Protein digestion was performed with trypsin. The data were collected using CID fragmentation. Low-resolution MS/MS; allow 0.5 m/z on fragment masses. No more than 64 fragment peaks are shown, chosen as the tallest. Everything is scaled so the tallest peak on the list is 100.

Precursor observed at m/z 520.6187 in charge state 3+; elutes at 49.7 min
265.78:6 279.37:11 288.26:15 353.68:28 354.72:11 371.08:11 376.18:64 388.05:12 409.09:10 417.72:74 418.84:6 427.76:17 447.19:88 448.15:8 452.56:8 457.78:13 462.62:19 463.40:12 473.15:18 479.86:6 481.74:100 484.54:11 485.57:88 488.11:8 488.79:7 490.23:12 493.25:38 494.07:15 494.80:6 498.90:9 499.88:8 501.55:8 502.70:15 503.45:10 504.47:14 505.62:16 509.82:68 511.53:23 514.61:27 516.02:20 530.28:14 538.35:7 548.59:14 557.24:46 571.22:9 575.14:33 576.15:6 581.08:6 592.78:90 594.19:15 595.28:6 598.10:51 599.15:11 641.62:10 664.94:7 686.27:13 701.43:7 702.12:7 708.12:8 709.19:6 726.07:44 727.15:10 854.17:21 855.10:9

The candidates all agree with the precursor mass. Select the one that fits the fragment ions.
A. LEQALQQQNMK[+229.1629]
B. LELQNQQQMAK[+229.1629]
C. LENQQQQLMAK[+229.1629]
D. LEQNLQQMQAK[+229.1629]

The peptide is LEQNLQQMQAK[+229.1629] (D). In terms of matched b and y ions, the counts are 4 for A, 10 for B, 4 for C and 14 for D.

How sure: very high
Ion assignments: 481.74 -> y6(2+), 592.78 -> b10(2+), 447.19 -> y2, 417.72 -> y5(2+), 376.18 -> y1, 598.10 -> b5, 557.24 -> b9(2+), 726.07 -> b6, 493.25 -> b8(2+), 575.14 -> y3, 353.68 -> y4(2+), 514.61 -> precursor-18(3+), 854.17 -> b7, 427.76 -> b7(2+), 599.15 -> b5 isotope, 371.08 -> b3, 727.15 -> b6 isotope, 855.10 -> b7 isotope, 448.15 -> y2 isotope, 538.35 -> y7(2+), 576.15 -> y3 isotope, 581.08 -> b5-17